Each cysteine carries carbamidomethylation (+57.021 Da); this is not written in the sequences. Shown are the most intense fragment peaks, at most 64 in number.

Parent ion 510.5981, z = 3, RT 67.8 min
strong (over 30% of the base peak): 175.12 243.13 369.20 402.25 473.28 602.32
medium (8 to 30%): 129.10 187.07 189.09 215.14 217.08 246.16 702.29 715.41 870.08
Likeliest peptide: SEEDVAALLEAGVAR
Probability: 99%
Chemical formula: C64H108N18O25
Error: -0.5 ppm
Explained intensity: 84%
Bonds covered: 8 of 14
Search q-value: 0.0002
Source protein: 1-(5-phosphoribosyl)-5-[(5-phosphoribosylamino)methylideneamino] imidazole-4-carboxamide isomerase (hisA, Q9S5G4)
Protein positions: 84-98
Taxon: Escherichia coli
Ion assignments: y1 175.12, a2 189.09, internal LE-CO 215.14, b2 217.08, internal LE 243.13, y2 246.16, y4 402.25, y5 473.28, y6 602.32, b7 702.29, y7 715.41

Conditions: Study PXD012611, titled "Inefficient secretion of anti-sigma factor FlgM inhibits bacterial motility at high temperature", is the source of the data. Source species: Escherichia coli. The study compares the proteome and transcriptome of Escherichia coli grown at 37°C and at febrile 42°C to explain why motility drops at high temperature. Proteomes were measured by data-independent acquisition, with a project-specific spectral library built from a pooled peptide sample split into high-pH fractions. Recorded for this sample: run type: fraction series; material: cells; pool: peptides of all growth temperatures (37°C and 42°C); extract: high pH reversed-phase peptide fraction. The protein sample was treated with trypsin for digestion. Measurements were performed with Q Exactive as the instrument.